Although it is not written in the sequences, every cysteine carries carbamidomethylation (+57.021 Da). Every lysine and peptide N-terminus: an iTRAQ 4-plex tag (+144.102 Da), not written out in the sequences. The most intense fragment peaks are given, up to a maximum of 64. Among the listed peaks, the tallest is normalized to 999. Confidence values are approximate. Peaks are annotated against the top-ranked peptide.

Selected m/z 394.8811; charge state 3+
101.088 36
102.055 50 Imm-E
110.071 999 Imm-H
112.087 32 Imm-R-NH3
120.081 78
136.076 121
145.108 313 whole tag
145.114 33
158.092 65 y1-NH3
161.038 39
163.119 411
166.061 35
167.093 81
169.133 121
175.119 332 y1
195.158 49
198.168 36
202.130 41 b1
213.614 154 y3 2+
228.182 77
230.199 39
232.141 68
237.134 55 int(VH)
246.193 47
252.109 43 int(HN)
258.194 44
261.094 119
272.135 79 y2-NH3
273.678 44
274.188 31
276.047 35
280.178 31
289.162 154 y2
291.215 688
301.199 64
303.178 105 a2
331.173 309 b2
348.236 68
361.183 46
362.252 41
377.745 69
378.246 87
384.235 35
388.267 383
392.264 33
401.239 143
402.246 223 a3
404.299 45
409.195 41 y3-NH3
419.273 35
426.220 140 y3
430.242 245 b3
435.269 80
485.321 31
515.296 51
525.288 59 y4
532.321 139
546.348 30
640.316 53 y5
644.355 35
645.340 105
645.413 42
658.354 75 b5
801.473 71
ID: GEVIDVHNR, 99%
Modified residues: only the fixed ones
Elemental formula: C47[13C]3H83N16[15N]O16
Calculated mass: 1181.6275 Da
Bond coverage: 8 of 8
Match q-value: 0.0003
Neutral mass: 1181.621 Da

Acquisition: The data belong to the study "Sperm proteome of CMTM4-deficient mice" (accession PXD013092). The sample was prepared from Mus musculus. Sample conditions: material: sperm; itraq mix: Cmtm4 knockout and wild type. Protein cleavage by trypsin. Spectra from Q Exactive.